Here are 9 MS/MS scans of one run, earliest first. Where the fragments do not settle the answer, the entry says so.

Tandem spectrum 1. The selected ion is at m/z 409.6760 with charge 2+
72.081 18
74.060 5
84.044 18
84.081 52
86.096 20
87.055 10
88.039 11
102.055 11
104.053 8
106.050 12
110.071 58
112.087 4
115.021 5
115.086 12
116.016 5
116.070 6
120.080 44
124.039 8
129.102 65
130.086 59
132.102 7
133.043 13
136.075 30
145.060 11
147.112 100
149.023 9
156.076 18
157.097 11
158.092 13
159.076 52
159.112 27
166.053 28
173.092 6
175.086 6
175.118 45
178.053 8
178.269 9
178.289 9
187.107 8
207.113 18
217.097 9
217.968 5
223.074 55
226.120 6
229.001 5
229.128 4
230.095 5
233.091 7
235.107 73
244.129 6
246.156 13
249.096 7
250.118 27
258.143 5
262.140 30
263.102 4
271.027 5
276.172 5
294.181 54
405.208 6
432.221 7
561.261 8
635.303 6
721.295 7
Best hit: PC[Carbamidomethyl]EGEAR (prob. 80%); else something unlisted (prob. 20%)
Measured neutral mass: 817.337 Da
Ion assignments: imm E-H2O 84.044 | imm E 102.055 | imm R-NH3 112.087 | imm C(cam) 133.043 | y1-NH3+ 158.092 | y1+ 175.118 | y2-NH3+ 229.128 | a2+ 230.095 | y2+ 246.156 | y4+ 432.221 | y5+ 561.261 | y6+ 721.295

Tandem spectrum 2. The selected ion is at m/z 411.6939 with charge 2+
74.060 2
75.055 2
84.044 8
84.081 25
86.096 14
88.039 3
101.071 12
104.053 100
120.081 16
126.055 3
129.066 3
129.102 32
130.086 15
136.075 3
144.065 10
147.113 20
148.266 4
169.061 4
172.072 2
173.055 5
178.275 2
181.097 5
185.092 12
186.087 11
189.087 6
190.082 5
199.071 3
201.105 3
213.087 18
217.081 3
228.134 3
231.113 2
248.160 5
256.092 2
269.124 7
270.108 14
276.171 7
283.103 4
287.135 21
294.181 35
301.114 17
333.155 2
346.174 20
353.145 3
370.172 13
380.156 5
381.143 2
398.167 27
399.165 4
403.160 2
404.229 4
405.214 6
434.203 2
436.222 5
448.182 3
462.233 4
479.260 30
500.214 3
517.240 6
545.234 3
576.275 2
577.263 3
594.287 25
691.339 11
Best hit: MPDGQFK (prob. 99%)
Measured neutral mass: 821.373 Da
Ion assignments: imm Q-NH3 84.044 | imm K-NH3 84.081 | imm D 88.039 | imm Q 101.071 | imm M 104.053 | imm F 120.081 | y1-H2O+ 129.102 | y1-NH3+ 130.086 | y1+ 147.113 | internal-DG 173.055 | internal-PD-CO 185.092 | internal-GQ 186.087 | a2+ 201.105 | internal-PD 213.087 | internal-PDG 270.108 | y2-H2O+ 276.171 | y2+ 294.181 | internal-DGQ 301.114 | internal-GQF 333.155 | y6++ 346.174 | internal-PDGQ 398.167 | y3-H2O+ 404.229 | y3-NH3+ 405.214 | internal-DGQF 448.182 | y4-NH3+ 462.233 | y4+ 479.260 | internal-PDGQF 545.234 | y5-H2O+ 576.275 | y5-NH3+ 577.263 | y5+ 594.287 | y6+ 691.339

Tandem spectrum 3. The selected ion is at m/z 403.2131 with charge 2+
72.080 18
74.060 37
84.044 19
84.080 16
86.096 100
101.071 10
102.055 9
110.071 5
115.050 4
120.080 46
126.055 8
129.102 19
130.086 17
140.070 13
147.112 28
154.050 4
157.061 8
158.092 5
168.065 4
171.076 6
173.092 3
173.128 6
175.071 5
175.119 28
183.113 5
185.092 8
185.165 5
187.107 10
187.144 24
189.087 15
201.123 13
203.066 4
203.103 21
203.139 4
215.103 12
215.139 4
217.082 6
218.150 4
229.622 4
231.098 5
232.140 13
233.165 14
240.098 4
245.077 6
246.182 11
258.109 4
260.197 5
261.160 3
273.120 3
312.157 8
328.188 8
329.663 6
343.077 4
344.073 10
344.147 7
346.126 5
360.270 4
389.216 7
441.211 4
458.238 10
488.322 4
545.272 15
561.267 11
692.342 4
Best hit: IFSPEGR (prob. 65%); else something unlisted (prob. 35%)
Measured neutral mass: 804.412 Da
Ion assignments: imm E-H2O 84.044 | imm L/I 86.096 | imm E 102.055 | imm F 120.080 | y1-NH3+ 158.092 | y1+ 175.119 | y4++ 229.622 | y2+ 232.140 | a2+ 233.165 | b2+ 261.160 | y4-NH3+ 441.211 | y4+ 458.238 | y5+ 545.272 | y6+ 692.342

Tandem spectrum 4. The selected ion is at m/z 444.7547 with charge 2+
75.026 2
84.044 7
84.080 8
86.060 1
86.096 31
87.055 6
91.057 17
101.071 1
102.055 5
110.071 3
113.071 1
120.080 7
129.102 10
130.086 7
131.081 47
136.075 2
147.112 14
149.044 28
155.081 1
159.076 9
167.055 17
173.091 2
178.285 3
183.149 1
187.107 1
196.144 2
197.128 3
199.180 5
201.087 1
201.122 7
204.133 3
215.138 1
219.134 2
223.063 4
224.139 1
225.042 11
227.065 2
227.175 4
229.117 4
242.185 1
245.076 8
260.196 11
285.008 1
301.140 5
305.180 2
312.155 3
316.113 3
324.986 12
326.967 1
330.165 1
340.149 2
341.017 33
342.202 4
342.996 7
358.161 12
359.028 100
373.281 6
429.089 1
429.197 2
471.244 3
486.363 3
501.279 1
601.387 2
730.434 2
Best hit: SAEDILLK (prob. 95%)
Measured neutral mass: 887.495 Da
Ion assignments: imm E-H2O 84.044 | imm K-NH3 84.080 | imm L/I 86.096 | imm E 102.055 | y1-H2O+ 129.102 | y1-NH3+ 130.086 | a2+ 131.081 | y1+ 147.112 | b2+ 159.076 | y2-H2O+ 242.185 | y2+ 260.196 | internal-AED 316.113 | internal-EDI-H2O 340.149 | internal-DIL 342.202 | internal-EDI 358.161 | y3+ 373.281 | internal-AEDI 429.197 | internal-EDIL 471.244 | y4+ 486.363 | y5+ 601.387 | y6+ 730.434

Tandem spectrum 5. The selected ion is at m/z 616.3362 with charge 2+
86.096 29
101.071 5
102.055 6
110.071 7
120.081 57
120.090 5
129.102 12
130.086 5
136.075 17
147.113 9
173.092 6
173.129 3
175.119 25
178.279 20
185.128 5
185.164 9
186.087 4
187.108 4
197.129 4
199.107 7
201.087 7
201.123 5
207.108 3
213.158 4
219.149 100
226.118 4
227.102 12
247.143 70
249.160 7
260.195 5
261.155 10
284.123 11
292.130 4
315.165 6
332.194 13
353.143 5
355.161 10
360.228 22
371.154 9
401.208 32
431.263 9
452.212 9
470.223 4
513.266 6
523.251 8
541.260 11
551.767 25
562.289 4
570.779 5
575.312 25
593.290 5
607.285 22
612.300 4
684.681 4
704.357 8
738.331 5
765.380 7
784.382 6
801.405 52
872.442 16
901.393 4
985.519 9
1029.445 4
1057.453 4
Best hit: FVLAPEGSVANK (prob. 99%)
Measured neutral mass: 1230.658 Da
Ion assignments: imm L/I 86.096 | imm E 102.055 | imm F 120.081 | y1-H2O+ 129.102 | y1-NH3+ 130.086 | y1+ 147.113 | internal-LA 185.128 | internal-VL-CO 185.164 | internal-AN 186.087 | internal-SV 187.108 | internal-PE-CO 199.107 | internal-VL 213.158 | a2+ 219.149 | internal-PE 227.102 | b2+ 247.143 | y2+ 261.155 | internal-PEG 284.123 | y3-NH3+ 315.165 | y3+ 332.194 | internal-APEG 355.161 | b3+ 360.228 | internal-PEGS 371.154 | y8++ 401.208 | b4+ 431.263 | internal-PEGSV 470.223 | internal-PEGSVA 541.260 | y6+ 575.312 | y7+ 704.357 | y8-NH3+ 784.382 | b8+ 801.405 | y9+ 872.442 | y10+ 985.519

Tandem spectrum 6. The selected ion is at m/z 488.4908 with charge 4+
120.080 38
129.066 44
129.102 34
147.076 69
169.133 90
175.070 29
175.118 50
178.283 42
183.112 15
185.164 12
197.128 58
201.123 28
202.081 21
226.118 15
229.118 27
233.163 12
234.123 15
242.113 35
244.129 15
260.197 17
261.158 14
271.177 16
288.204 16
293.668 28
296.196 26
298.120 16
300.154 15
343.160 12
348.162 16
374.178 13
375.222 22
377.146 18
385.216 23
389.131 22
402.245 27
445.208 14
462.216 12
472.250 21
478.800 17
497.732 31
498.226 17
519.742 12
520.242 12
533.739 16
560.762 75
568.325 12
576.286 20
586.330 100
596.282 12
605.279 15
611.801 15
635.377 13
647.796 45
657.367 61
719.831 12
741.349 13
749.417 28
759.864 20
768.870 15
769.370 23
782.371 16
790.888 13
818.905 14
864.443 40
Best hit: SSPVVIDASTAIDAPSNLR, carrying a calcium ion in place of two protons (+37.947 Da) at an undetermined site (prob. 90%)
Measured neutral mass: 1949.934 Da
Ion assignments: a2+ 147.076 | b2+ 175.070 | y1+ 175.118 | a3+ 244.129 | y2-NH3+ 271.177 | y2+ 288.204 | y5++ 293.668 | internal-PVV 296.196 | internal-IDA 300.154 | y3-NH3+ 385.216 | y3+ 402.245 | y8++ 462.216 | y4-NH3+ 472.250 | y9++ 497.732 | y5-H2O+ 568.325 | y5+ 586.330 | y6+ 657.367 | y14++ 741.349 | y15-NH3++ 782.371 | y15++ 790.888

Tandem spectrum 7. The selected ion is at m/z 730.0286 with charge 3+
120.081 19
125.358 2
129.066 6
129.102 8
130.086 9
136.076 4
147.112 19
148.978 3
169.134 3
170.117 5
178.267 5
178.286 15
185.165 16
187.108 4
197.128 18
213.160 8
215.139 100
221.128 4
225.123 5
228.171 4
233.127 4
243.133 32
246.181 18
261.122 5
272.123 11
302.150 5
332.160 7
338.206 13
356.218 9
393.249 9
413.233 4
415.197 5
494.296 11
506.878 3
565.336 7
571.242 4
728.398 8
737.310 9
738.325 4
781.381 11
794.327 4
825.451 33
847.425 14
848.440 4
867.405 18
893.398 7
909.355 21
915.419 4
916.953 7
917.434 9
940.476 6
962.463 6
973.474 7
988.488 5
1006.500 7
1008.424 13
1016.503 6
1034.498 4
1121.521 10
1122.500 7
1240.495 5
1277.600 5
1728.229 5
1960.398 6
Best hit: EILVGDVGQTVDDPYATFVK and a sodium ion in place of a proton (+21.982 Da), position not fixed by the fragments (prob. 90%)
Measured neutral mass: 2187.064 Da
Ion assignments: imm F 120.081 | y1-H2O+ 129.102 | y1-NH3+ 130.086 | imm Y 136.076 | y1+ 147.112 | internal-LV-CO 185.165 | y3++ 197.128 | internal-LV 213.160 | a2+ 215.139 | b2-H2O+ 225.123 | y2-H2O+ 228.171 | internal-PY-CO 233.127 | b2+ 243.133 | y2+ 246.181 | internal-PY 261.122 | internal-VGD 272.123 | internal-PYA 332.160 | b3-H2O+ 338.206 | b3+ 356.218 | y3+ 393.249 | y7++ 413.233 | y4+ 494.296 | y5+ 565.336 | y6+ 728.398 | y14++ 781.381 | y7+ 825.451 | y16++ 867.405 | y17++ 916.953 | y8+ 962.463 | y18++ 973.474 | y11+ 1277.600

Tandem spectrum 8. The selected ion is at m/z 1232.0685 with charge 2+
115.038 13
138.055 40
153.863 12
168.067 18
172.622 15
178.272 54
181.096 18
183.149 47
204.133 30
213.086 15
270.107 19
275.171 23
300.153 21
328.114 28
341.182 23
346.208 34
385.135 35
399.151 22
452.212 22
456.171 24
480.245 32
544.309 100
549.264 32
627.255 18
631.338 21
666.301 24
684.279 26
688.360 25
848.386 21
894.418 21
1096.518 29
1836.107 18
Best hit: PIGPDDAIDALSSDFTC[Carbamidomethyl]GSPTAAGK (prob. 90%)
Measured neutral mass: 2462.122 Da
Ion assignments: a2+ 183.149 | y2+ 204.133 | internal-PD 213.086 | internal-GPD 270.107 | y3+ 275.171 | internal-DAI 300.153 | internal-PDD 328.114 | internal-PTAA 341.182 | y4+ 346.208 | internal-GPDD 385.135 | internal-PDDA 399.151 | b5+ 480.245 | y6+ 544.309 | y7+ 631.338 | b7+ 666.301 | y8+ 688.360 | y9+ 848.386 | b9+ 894.418 | y11+ 1096.518

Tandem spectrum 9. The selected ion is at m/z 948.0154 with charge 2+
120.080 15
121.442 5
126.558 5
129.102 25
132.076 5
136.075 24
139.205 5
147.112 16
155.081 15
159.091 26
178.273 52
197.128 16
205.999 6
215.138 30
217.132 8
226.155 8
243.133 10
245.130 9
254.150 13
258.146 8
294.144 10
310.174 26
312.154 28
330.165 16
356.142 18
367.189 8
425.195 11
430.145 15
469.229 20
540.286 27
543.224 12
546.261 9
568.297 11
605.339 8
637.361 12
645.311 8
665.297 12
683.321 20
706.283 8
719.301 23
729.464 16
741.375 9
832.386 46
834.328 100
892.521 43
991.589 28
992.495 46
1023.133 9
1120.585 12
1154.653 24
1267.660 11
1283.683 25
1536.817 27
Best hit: SGLTPGVEYVYTIQVLR (prob. 90%)
Measured neutral mass: 1894.016 Da
Ion assignments: imm Y 136.075 | internal-PGV 254.150 | b3+ 258.146 | y6+ 729.464 | b8+ 741.375 | y7+ 892.521 | y8+ 991.589 | y9+ 1154.653 | y10+ 1283.683 | y13+ 1536.817

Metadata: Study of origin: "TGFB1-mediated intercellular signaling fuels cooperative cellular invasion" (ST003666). The analysed material came from Homo sapiens. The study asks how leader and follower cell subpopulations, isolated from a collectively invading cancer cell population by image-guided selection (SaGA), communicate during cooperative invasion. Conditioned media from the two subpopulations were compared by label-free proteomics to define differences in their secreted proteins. The sample: material: conditioned medium; strain: leader subpopulation. The proteins underwent trypsin digestion. Instrument: Thermo Orbitrap Fusion Lumos Tribrid, HCD.